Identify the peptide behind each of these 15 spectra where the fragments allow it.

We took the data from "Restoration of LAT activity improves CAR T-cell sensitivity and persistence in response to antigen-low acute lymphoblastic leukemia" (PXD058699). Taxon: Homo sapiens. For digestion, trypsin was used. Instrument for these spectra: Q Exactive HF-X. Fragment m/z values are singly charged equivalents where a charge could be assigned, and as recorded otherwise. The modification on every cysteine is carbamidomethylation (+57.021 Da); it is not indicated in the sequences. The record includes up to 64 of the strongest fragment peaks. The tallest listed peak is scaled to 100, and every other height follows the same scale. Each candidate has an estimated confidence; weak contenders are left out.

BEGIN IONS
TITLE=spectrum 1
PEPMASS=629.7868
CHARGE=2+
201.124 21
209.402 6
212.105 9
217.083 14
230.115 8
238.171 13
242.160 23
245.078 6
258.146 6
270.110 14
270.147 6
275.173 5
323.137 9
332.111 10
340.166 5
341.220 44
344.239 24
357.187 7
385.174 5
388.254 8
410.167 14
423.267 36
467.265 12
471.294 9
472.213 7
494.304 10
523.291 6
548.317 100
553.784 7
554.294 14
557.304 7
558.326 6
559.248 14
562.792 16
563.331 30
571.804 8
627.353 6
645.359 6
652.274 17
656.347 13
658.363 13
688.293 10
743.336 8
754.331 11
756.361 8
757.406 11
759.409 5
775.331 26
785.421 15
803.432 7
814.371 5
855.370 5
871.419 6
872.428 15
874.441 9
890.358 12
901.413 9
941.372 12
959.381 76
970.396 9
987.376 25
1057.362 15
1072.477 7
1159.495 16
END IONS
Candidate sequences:
- QTQSASST[Phospho]LQK | 55%
- QTQSASS[Phospho]TLQK | 25%
- QTQSAS[Phospho]STLQK | 10%
The doubt is over which residue is modified.
Assigned peaks (top candidate): y8+ at 901.413, b2-H2O+ at 212.105, y4-H3PO4+ at 471.294, y6+ at 743.336, b2+ at 230.115, y3+ at 388.254, y8-H3PO4+ at 803.432, y5-H3PO4+ at 558.326, y6-H3PO4+ at 645.359, y2-NH3+ at 258.146, b3-H2O+ at 340.166, y7+ at 814.371, y2+ at 275.173

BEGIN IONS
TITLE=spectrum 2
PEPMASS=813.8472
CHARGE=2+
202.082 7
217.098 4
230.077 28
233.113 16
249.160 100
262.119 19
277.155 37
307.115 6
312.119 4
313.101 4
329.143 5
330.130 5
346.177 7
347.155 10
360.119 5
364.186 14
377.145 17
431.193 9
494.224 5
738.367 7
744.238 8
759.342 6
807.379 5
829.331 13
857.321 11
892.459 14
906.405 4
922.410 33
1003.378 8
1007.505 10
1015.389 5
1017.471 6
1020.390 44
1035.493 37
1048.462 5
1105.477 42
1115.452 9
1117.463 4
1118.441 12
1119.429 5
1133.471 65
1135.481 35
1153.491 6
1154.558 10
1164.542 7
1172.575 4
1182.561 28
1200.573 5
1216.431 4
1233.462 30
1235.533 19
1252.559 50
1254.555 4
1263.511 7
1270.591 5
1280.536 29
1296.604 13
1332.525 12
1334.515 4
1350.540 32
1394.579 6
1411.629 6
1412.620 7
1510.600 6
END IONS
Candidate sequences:
- YLSMSRS[Phospho]DIFNDV | 75%
- YLSMS[Phospho]RSDIFNDV | 20%
The doubt is over which residue is modified.
Assigned peaks (top candidate): a2+ at 249.160, b9+ at 1133.471, y11-H3PO4+ at 1252.559, b8+ at 1020.390, a9+ at 1105.477, b2+ at 277.155, b9-H3PO4+ at 1035.493, b8-H3PO4+ at 922.410, y11+ at 1350.540, b10+ at 1280.536, b10-H3PO4+ at 1182.561, int. ND at 230.077, int. FN at 262.119, int. FND at 377.145, y2+ at 233.113, b3+ at 364.186, b11-H3PO4+ at 1296.604, y11-H2O+ at 1332.525, y3+ at 347.155, b9-H2O+ at 1115.452, b6+ at 738.367, int. ND-CO at 202.082, b3-H2O+ at 346.177, y10+ at 1263.511, b12-H3PO4+ at 1411.629, b11+ at 1394.579, y3-NH3+ at 330.130, y4+ at 494.224, y3-H2O+ at 329.143, b7-H3PO4+ at 807.379

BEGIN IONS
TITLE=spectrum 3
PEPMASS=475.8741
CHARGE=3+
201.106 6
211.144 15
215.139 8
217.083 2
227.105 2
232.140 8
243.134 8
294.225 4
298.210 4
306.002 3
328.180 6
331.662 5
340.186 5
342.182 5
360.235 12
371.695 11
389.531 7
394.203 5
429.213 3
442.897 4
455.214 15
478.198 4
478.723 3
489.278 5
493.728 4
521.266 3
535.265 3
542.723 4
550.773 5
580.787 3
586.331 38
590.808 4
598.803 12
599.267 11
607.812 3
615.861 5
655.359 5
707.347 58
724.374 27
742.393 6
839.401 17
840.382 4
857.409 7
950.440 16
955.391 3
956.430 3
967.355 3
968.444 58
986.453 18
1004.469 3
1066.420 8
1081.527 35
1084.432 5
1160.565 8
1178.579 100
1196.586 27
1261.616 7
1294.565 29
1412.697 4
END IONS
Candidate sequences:
- MPIEDSS[Phospho]PEKGR | 98%
Elemental formula: C55H93N16O24PS
Bonds covered: 8 of 11
Assigned peaks: y5+ at 586.331, y11+ at 1294.565, y11-H3PO4+ at 1196.586, y9-H3PO4+ at 986.453, int. PIED at 455.214, y11-H3PO4++ at 598.803, y3+ at 360.235, y7-H3PO4++ at 371.695, y10++ at 599.267, y2+ at 232.140, y9-H2O+ at 1066.420, y8-H3PO4+ at 857.409, a2+ at 201.106, y6-H3PO4++ at 328.180, y7-H3PO4+ at 742.393, y4+ at 489.278, b3+ at 342.182, int. PIE at 340.186, y6-H3PO4+ at 655.359, y9+ at 1084.432, y9++ at 542.723, y9-H3PO4++ at 493.728, y8++ at 478.198, y8-H3PO4++ at 429.213, y8+ at 955.391

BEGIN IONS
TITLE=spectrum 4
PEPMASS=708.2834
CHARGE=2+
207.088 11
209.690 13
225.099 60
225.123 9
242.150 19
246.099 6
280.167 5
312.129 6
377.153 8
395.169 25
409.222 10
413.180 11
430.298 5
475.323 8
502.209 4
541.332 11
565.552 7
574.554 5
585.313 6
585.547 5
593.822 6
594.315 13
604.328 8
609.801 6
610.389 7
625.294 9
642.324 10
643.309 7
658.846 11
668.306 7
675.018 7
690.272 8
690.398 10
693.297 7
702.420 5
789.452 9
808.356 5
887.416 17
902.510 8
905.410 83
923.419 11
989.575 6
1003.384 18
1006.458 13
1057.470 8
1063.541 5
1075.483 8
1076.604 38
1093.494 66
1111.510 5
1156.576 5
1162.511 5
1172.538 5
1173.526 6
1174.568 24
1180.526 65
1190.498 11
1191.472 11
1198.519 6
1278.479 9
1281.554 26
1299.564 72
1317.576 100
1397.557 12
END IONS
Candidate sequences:
- HSSTPNS[Phospho]SEFSR | 90%
- HSSTPNSS[Phospho]EFSR | 10%
The doubt is over which residue is modified.
Elemental formula: C54H83N18O25P
Bonds covered: 6 of 11
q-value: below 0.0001
Assigned peaks (top candidate): y8-H3PO4+ at 905.410, y10-H3PO4+ at 1093.494, y11-H3PO4+ at 1180.526, b2+ at 225.099, b4-H2O+ at 395.169, y8+ at 1003.384, y9-H3PO4+ at 1006.458, y10+ at 1191.472, b2-H2O+ at 207.088, b4+ at 413.180, y3+ at 409.222, y11+ at 1278.479, y5+ at 625.294, b7-H3PO4+ at 693.297, b3+ at 312.129, y7-H3PO4+ at 808.356

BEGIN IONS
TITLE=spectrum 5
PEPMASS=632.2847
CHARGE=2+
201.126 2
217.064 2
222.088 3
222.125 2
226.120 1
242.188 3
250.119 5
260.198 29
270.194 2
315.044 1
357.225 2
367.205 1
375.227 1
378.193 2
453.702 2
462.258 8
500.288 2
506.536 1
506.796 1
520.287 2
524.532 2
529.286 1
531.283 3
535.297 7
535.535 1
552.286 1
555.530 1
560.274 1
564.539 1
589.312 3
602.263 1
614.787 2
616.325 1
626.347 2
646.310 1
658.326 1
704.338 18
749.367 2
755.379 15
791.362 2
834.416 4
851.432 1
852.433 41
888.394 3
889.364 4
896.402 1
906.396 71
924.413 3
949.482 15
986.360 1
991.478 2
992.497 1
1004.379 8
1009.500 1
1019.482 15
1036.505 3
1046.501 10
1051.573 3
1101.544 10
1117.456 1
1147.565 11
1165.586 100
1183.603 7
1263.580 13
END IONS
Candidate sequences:
- RLSYS[Phospho]DSDLK | 99%
Elemental formula: C50H83N14O22P
Bonds covered: 7 of 9
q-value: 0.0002
Assigned peaks: b8-H3PO4+ at 906.396, y2+ at 260.198, b6-H3PO4+ at 704.338, b9-H3PO4+ at 1019.482, y4+ at 462.258, b8+ at 1004.379, y2-H2O+ at 242.188, b5-H3PO4+ at 589.312, b2+ at 270.194, b4+ at 520.287, b8-H3PO4++ at 453.702, b7-H3PO4+ at 791.362, b3+ at 357.225, y8-H3PO4+ at 896.402, b9+ at 1117.456, y6-H3PO4+ at 646.310, y3+ at 375.227, y9-H3PO4+ at 1009.500, b8-H2O+ at 986.360

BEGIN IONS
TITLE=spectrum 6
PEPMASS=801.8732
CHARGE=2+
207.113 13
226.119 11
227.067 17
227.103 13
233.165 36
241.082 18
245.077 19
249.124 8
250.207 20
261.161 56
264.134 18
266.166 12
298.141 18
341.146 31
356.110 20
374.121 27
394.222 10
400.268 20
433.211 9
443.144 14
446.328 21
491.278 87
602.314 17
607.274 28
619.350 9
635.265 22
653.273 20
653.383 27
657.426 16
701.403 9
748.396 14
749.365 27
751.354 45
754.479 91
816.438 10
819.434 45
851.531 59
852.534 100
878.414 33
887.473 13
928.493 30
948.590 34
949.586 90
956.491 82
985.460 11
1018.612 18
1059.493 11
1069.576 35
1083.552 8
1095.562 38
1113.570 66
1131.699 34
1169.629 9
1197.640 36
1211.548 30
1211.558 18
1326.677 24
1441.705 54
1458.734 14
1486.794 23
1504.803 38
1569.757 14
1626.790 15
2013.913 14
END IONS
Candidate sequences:
- FLMPEAYPSS[Phospho]PRK | 90%
- FLMPEAYPS[Phospho]SPRK | 10%
The doubt is over which residue is modified.
Elemental formula: C70H108N17O22PS
Bonds covered: 5 of 12
Assigned peaks (top candidate): y10-H3PO4+ at 1113.570, b2+ at 261.161, y6+ at 751.354, a2+ at 233.165, y10+ at 1211.548, y3+ at 400.268, y8-H3PO4+ at 887.473, y8+ at 985.460, y7-H3PO4+ at 816.438

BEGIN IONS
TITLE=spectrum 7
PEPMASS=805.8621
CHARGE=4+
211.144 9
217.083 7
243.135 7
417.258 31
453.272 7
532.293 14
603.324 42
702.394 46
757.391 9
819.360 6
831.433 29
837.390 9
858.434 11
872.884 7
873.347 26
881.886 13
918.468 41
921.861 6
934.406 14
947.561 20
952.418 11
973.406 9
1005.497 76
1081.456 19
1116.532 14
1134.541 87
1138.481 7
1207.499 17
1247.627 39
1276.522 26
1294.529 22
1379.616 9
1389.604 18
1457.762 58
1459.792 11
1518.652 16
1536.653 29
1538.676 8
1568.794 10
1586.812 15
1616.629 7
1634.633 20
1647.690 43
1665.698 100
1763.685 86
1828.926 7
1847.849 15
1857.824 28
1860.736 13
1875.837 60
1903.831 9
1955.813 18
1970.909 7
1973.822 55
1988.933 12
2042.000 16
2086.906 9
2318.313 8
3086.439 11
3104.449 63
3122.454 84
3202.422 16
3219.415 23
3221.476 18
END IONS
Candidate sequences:
- EDEIRGHDEGSS[Phospho]LEEPLIESSEVADNRK | 55%
- EDEIRGHDEGS[Phospho]SLEEPLIESSEVADNRK | 40%
The doubt is over which residue is modified.
Assigned peaks (top candidate): b15-H3PO4+ at 1665.698, y10+ at 1134.541, b15+ at 1763.685, y9+ at 1005.497, b17-H3PO4+ at 1875.837, y13+ at 1457.762, b17+ at 1973.822, y6+ at 702.394, y5+ at 603.324, y8+ at 918.468, y11+ at 1247.627, y3+ at 417.258, y7+ at 831.433, b14-H3PO4+ at 1536.653, b15-H2O++ at 873.347, b12-H3PO4+ at 1294.529, b14+ at 1634.633, b9+ at 1081.456, b17-H2O+ at 1955.813, b11-H2O+ at 1207.499, y19-H3PO4+ at 2042.000, y14+ at 1586.812, y10-H2O+ at 1116.532, y4+ at 532.293, b8-H2O+ at 934.406, b16-H3PO4++ at 881.886, b16+ at 1860.736, b18-H3PO4+ at 1988.933, b8+ at 952.418, y15++ at 858.434, y14-H2O+ at 1568.794, b18+ at 2086.906, b7+ at 837.390, int. PL at 211.144, b26+++ at 973.406, b14-H2O+ at 1616.629, int. EI at 243.135, y16+ at 1828.926, b10+ at 1138.481, int. EPLI at 453.272, a2+ at 217.083, b16-H2O++ at 921.861

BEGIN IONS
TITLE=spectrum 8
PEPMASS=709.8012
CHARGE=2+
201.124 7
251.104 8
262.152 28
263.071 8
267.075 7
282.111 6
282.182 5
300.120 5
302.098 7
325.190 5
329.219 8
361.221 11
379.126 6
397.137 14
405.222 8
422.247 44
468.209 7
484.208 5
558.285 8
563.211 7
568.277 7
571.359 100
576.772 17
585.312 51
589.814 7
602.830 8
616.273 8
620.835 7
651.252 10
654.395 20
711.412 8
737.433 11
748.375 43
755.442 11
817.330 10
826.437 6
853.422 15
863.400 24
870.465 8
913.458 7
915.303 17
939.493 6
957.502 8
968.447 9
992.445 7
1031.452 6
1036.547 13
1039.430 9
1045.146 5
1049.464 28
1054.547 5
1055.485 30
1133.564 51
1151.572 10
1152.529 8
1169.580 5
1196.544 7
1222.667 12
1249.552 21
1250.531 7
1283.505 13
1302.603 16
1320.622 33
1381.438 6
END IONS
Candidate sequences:
- VS[Phospho]PSDTT[Phospho]PLVSR | 95%
Elemental formula: C53H93N15O26P2
Bonds covered: 7 of 11
Assigned peaks: y5+ at 571.359, y9+ at 1055.485, y2+ at 262.152, y6-H3PO4+ at 654.395, y10++ at 576.772, y7+ at 853.422, y7-H3PO4+ at 755.442, y3+ at 361.221, y8+ at 968.447, y9-H3PO4+ at 957.502, y8-H3PO4+ at 870.465, y10+ at 1152.529, b5-H3PO4+ at 468.209, b2+ at 267.075, int. PSD-H2O at 282.111, int. PSD at 300.120, y10-H3PO4+ at 1054.547

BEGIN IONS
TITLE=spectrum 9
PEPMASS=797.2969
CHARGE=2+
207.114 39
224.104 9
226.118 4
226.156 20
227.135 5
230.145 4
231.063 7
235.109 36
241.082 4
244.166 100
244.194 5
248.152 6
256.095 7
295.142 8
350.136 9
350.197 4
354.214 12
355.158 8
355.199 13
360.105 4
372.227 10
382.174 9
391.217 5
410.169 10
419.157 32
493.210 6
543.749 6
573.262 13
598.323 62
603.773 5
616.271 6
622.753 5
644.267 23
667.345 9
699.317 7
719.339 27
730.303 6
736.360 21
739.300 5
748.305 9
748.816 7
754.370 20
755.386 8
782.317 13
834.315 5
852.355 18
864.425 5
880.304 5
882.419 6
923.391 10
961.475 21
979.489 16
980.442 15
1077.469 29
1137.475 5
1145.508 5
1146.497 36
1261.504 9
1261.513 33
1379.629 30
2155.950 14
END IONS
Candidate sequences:
- YADS[Phospho]PGASS[Phospho]PEQPK | 95%
Elemental formula: C61H94N16O30P2
Bonds covered: 8 of 13
Assigned peaks: y2+ at 244.166, y5+ at 598.323, a2+ at 207.114, y11-H3PO4+ at 1146.497, b2+ at 235.109, y12-H3PO4+ at 1261.513, b4-H3PO4+ at 419.157, y10+ at 1077.469, b7-H3PO4+ at 644.267, y2-H2O+ at 226.156, y7+ at 852.355, y10-H3PO4+ at 979.489, y3-NH3+ at 355.199, y3-H2O+ at 354.214, y3+ at 372.227, y8+ at 923.391, y6-H3PO4+ at 667.345, b3+ at 350.136

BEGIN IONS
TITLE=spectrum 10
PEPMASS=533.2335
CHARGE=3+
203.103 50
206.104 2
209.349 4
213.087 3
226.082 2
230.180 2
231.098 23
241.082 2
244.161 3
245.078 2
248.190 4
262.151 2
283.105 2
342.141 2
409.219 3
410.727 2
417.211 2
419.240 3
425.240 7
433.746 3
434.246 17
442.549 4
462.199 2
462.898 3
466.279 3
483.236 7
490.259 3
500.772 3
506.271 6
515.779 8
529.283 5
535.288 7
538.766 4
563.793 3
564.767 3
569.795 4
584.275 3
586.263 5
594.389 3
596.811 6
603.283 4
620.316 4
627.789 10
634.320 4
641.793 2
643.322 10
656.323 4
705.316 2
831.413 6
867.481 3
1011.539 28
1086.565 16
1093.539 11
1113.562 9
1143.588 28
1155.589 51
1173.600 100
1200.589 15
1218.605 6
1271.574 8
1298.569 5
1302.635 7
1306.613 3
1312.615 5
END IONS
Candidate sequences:
- GNQSGRS[Phospho]PNNPFSR | 80%
- GNQS[Phospho]GRSPNNPFSR | 10%
The doubt is over which residue is modified.
Assigned peaks (top candidate): y11-H3PO4+ at 1200.589, y10-H3PO4+ at 1113.562, y7+ at 831.413, y4+ at 506.271, y11+ at 1298.569, y5+ at 620.316, y3+ at 409.219, y2+ at 262.151, b3-NH3+ at 283.105

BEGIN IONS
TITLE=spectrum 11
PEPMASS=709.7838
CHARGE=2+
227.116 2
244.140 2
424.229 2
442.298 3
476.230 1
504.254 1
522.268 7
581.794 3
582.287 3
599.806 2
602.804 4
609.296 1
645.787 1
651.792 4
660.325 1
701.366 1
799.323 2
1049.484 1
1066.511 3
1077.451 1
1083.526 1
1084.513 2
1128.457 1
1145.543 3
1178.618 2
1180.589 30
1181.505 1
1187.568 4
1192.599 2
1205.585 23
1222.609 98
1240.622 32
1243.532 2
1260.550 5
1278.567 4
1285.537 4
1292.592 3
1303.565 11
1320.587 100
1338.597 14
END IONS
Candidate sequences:
- SRYS[Phospho]RS[Phospho]PYSR | 75%
- SRY[Phospho]S[Phospho]RSPYSR | 5%
- SRY[Phospho]SRS[Phospho]PYSR | 5%
The doubt is over which residue is modified.
Assigned peaks (top candidate): y4+ at 522.268, b6-H3PO4+ at 799.323, b2+ at 244.140, b2-NH3+ at 227.116, y4-H2O+ at 504.254, b4-H3PO4+ at 476.230, y8-H3PO4+ at 1077.451

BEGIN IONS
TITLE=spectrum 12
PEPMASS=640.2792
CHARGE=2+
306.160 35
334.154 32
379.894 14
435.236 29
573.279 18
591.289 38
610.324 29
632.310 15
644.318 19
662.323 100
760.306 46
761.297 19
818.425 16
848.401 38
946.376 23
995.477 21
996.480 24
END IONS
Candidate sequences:
- SVFWASS[Phospho]PYR | 85%
- SVFWAS[Phospho]SPYR | 15%
The doubt is over which residue is modified.
Elemental formula: C57H79N14O18P
Bonds covered: 4 of 9
Assigned peaks (top candidate): y6-H3PO4+ at 662.323, y6+ at 760.306, y7-H3PO4+ at 848.401, b5+ at 591.289, int. FW-CO at 306.160, int. FW at 334.154, y3+ at 435.236, y8-H3PO4+ M+1 at 996.480, y7+ at 946.376, y8-H3PO4+ at 995.477, b5-H2O+ at 573.279

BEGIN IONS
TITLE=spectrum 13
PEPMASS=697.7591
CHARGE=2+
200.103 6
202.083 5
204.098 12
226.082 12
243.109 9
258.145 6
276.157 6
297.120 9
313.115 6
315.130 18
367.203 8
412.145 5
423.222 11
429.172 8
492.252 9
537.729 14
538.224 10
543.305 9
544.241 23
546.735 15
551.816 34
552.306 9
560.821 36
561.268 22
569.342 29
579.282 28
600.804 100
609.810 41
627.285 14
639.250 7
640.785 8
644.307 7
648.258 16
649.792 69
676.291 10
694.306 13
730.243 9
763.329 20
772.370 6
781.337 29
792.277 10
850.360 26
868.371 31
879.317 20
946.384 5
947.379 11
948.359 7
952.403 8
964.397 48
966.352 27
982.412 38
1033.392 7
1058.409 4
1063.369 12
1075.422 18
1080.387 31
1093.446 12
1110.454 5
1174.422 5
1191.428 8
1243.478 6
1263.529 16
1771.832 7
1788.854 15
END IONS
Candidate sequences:
- DAQNSSDSS[Phospho]FEK | 70%
- DAQNSSDS[Phospho]SFEK | 30%
The doubt is over which residue is modified.
Assigned peaks (top candidate): y9-H3PO4+ at 982.412, y8-H3PO4+ at 868.371, y9+ at 1080.387, y7-H3PO4+ at 781.337, y5-H3PO4+ at 579.282, y8+ at 966.352, y7+ at 879.317, b3+ at 315.130, y6-H3PO4+ at 694.306, y9-NH3+ at 1063.369, y3+ at 423.222, y6+ at 792.277, y4-H3PO4+ at 492.252, b3-H2O+ at 297.120, y10-NH3+ at 1191.428, b4+ at 429.172, y2+ at 276.157, y2-H2O+ at 258.145, b4-NH3+ at 412.145, y10-H3PO4+ at 1110.454

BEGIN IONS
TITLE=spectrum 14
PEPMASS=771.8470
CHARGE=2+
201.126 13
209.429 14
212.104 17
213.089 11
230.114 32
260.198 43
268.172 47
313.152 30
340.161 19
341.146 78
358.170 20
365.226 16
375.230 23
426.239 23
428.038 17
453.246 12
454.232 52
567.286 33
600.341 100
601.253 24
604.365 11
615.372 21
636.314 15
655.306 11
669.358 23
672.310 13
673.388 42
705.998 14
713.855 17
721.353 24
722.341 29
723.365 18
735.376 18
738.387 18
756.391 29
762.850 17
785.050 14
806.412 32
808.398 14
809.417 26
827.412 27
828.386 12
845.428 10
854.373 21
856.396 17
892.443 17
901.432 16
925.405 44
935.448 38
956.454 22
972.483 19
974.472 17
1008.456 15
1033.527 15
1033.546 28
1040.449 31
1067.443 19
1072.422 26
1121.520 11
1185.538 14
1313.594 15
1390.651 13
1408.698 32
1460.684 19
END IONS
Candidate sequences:
- QTGALM[Oxidation]ASS[Phospho]PQDIK | 95%
Elemental formula: C60H104N17O26PS
Bonds covered: 8 of 13
Assigned peaks: y5+ at 600.341, b4-NH3+ at 341.146, b5-NH3+ at 454.232, y8+ at 925.405, y2+ at 260.198, b2+ at 230.114, y7-H3PO4+ at 756.391, y8-H3PO4+ at 827.412, y9+ at 1072.422, y3+ at 375.230, y6-H3PO4+ at 669.358, y7+ at 854.373, b4+ at 358.170, b4-H2O+ at 340.161, y9-H3PO4+ at 974.472, b2-H2O+ at 212.104, precursor-H2O++ at 762.850, y12+ at 1313.594, y10+ at 1185.538, b7-NH3+ at 672.310, b5-H2O+ at 453.246, b2-NH3+ at 213.089

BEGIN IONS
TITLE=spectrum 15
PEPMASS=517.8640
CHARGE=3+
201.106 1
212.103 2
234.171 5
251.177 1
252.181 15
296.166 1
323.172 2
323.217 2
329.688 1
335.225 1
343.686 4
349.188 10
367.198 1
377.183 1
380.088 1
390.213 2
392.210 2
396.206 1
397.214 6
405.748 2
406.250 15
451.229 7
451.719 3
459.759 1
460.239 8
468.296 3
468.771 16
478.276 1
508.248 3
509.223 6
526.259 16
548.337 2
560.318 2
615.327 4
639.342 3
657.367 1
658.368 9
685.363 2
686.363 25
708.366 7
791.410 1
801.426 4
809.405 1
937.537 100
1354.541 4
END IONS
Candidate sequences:
- LS[Phospho]YSTS[Phospho]QEFSSR | 10%
- LSYS[Phospho]TS[Phospho]QEFSSR | 10%
- LS[Phospho]YS[Phospho]TSQEFSSR | 10%
- LS[Phospho]YST[Phospho]SQEFSSR | 5%
- something else | 65%
The doubt is over which residue is modified.
Assigned peaks (top candidate): y3+ at 349.188, y6++ at 377.183